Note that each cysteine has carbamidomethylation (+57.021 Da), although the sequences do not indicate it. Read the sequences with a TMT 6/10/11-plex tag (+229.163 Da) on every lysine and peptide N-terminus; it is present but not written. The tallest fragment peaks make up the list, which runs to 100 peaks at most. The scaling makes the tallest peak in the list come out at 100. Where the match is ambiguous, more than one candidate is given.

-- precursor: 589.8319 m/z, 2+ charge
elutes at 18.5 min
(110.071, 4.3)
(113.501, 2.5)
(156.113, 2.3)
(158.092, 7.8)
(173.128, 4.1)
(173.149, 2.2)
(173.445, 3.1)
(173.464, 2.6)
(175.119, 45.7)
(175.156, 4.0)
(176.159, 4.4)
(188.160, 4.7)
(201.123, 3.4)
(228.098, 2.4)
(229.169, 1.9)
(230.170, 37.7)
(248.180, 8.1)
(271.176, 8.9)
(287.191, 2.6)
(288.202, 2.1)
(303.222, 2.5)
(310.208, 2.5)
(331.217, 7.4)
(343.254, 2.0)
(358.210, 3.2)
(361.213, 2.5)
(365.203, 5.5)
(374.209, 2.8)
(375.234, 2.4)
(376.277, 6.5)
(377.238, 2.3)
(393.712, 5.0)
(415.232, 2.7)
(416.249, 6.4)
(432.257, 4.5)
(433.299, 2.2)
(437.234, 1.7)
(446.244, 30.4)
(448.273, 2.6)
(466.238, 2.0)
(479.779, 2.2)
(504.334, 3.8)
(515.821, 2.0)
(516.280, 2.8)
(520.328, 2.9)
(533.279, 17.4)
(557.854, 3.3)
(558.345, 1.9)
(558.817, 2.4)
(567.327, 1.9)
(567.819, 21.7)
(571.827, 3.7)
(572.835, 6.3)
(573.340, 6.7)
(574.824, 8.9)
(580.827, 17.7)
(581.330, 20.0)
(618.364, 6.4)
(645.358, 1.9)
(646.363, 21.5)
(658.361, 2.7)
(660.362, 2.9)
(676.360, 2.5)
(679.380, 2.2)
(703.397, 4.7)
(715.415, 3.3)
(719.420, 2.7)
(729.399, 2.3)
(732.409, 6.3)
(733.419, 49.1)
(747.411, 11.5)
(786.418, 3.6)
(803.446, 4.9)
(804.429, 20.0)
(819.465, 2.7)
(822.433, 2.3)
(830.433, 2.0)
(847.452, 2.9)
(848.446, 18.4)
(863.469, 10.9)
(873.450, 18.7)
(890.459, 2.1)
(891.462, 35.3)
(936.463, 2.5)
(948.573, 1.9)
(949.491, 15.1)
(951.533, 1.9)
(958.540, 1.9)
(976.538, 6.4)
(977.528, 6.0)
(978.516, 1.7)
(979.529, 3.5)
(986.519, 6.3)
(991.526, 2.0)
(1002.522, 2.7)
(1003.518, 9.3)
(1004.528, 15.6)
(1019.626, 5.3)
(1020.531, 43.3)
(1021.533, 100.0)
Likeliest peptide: TDSLTGSIR
Confidence: 99%
PTMs: only the fixed ones | Elemental formula: C46[13C]4H88N13[15N]O18 | Share of listed intensity explained: 50% | Backbone bonds with an ion: 8 of 8 | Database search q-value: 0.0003 | Residues the ladder does not order: none
Fragment ions: 158.092 y1-NH3, 173.128 int SL-CO, 175.119 y1, 201.123 int SL, 230.170 cleaved tag, 271.176 y2-NH3, 288.202 y2, 303.222 a1, 331.217 b1, 358.210 y3-NH3, 375.234 y3, 415.232 y4-NH3, 432.257 y4, 446.244 b2, 516.280 y5-NH3, 533.279 b3, 580.827 precursor-H2O^2+, 581.330 precursor-H2O^2+ isotope, 618.364 a4, 646.363 b4, 715.415 y7-H2O, 729.399 b5-H2O, 733.419 y7, 747.411 b5, 786.418 b6-H2O, 804.429 b6, 830.433 y8-H2O, 848.446 y8, 863.469 a7, 873.450 b7-H2O, 891.462 b7

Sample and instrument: Derived from Arabidopsis thaliana. Liquid nitrogen grinding, urea lysis, TCA precipitation, trypsin digestion, TMT 6-plex labelling, high pH RP-HPLC into 18 fractions, nanoLC-MS/MS on Q Exactive with EASY-nLC 1000. The protease used was trypsin. MS2 spectra: HCD, acquired on Q Exactive.